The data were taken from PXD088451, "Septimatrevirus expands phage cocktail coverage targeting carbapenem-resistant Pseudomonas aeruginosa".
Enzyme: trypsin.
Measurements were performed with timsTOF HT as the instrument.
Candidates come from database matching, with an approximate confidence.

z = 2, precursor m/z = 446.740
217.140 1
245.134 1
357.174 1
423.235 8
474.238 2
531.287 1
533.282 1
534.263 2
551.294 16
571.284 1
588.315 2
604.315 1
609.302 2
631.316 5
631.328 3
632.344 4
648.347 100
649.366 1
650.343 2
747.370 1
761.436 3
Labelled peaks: {"y3": 423.235, "y4": 551.294, "y5": 648.347, "y6": 761.436, "b2": 245.134, "b5": 571.284, "y4-H2O": 533.282, "y4-NH3": 534.263, "y5-NH3": 631.316, "a2": 217.140, "int(PQTF)": 474.238}
Match: MLPQTFR
Confidence in the match: confident
Formula: C40H65N11O10S
Monoisotopic mass: 891.4637 Da
Backbone bonds with an ion: 5 of 6
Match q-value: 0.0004
Neutral mass: 891.465 Da
Residues the ladder does not order: F6-R7